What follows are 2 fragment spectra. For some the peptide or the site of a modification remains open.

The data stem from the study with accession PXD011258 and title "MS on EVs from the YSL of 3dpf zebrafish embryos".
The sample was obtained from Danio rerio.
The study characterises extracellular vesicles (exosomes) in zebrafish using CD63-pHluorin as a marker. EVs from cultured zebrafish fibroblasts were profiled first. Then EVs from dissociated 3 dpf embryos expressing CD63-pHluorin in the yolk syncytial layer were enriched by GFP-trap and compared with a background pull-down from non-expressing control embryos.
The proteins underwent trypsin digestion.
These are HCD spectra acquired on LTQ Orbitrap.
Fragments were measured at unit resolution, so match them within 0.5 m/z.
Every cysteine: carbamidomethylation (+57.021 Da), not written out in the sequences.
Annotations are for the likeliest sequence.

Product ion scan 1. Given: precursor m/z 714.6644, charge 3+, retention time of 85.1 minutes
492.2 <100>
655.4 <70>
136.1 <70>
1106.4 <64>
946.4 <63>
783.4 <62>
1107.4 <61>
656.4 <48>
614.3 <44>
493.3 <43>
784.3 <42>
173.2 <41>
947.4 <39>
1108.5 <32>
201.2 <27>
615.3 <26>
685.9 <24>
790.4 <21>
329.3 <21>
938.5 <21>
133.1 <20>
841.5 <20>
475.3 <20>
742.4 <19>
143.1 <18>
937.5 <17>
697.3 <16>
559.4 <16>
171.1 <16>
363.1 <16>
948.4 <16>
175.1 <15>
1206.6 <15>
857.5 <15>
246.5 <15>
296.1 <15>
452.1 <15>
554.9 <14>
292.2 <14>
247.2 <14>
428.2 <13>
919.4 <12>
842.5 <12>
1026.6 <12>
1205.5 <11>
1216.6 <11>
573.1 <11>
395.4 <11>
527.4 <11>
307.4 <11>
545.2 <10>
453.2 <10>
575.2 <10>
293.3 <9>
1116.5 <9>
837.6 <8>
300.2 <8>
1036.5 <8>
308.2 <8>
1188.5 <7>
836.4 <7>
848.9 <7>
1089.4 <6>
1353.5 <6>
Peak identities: {"175.1": "y1", "492.2": "y4", "246.5": "y4²⁺", "655.4": "y5", "783.4": "y6", "946.4": "y7", "1106.4": "y8", "1205.5": "y9", "201.2": "b2", "329.3": "b3", "428.2": "b4", "575.2": "b5", "790.4": "b8", "937.5": "b9", "1036.5": "b10", "475.3": "y4-NH3", "1089.4": "y8-NH3", "1188.5": "y9-NH3", "848.9": "y14-H2O²⁺", "173.2": "a2", "136.1": "immonium Y", "493.3": "y4 isotope", "947.4": "y7 isotope"}
Candidates, best first:
- SIQVM[Oxidation]SGAFVCYQYPGYR - 99%
Mods: oxidation on M5
Theoretical neutral mass: 2140.9710 Da
Share of listed intensity explained: 51%
Cleavages seen: 12 of 17
From protein: Crystallin, beta A1b (cryba1b, Q6DGY4)
Position in protein: 143-160
Organism: Danio rerio

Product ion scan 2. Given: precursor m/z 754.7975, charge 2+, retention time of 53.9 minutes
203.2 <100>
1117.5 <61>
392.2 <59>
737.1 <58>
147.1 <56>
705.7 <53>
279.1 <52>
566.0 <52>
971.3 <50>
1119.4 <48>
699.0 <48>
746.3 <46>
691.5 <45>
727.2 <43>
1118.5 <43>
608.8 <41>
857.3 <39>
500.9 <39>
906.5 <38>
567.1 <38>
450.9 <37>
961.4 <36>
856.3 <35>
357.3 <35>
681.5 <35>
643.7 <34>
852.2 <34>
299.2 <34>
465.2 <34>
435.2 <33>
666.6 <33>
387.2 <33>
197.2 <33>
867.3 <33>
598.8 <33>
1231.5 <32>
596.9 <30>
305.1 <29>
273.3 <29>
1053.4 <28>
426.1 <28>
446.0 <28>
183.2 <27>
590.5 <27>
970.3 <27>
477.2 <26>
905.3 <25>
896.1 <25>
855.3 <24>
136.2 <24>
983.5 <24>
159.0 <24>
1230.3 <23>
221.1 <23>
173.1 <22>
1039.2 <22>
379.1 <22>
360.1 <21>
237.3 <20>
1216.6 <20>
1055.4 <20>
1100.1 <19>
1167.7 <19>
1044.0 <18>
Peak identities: {"147.1": "y1", "305.1": "y3", "855.3": "y7", "970.3": "y8", "1117.5": "y9", "681.5": "y11²⁺", "279.1": "b2", "392.2": "b3", "1118.5": "y9 isotope"}
Candidates, best first:
- M[Oxidation]MLFDCENM[Oxidation]TGK - 75%
- MM[Oxidation]LFDCENM[Oxidation]TGK - 25%
From protein: Crystallin, beta A1b (cryba1b, Q6DGY4)
Position in protein: 109-120
Organism: Danio rerio